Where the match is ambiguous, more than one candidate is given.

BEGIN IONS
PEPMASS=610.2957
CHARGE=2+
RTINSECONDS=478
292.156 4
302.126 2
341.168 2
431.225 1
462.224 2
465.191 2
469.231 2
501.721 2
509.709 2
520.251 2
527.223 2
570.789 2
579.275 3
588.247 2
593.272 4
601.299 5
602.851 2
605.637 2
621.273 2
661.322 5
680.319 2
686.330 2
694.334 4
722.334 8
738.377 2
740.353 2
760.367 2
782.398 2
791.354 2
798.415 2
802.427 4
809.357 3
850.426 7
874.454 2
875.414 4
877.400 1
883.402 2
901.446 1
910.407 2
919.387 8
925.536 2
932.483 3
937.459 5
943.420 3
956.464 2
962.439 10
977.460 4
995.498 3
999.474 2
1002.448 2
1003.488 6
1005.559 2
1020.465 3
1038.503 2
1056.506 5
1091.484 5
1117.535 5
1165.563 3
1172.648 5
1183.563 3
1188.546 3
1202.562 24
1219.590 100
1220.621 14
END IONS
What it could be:
1) KESDVYKSTY	99%
Chemical formula: C54H82N12O20; Calculated monoisotopic mass: 1218.5768 Da; Explained intensity: 49%; Bonds covered: 8 of 9; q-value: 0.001; Protein: Zinc finger protein 398 (ZNF398, Q8TD17); Location: 248-257
Peak annotations: 469.231 -> b8^2 | 601.299 -> prec-18^2 | 661.322 -> y5 | 694.334 -> a6 | 722.334 -> b6 | 850.426 -> b7 | 875.414 -> y7 | 937.459 -> b8 | 962.439 -> y8 | 1038.503 -> b9 | 1091.484 -> y9 | 1219.590 -> prec

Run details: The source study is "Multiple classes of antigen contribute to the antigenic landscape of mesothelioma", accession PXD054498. The sample material stems from Homo sapiens. Sample conditions: material: pleural effusion cells; clinical group: epithelioid malignant pleural mesothelioma; extract: HLA class I peptides (W6/32 immunoprecipitation). Was there a digestion step? No, the peptides were measured without protease treatment. Measured on Bruker Daltonics timsTOF series.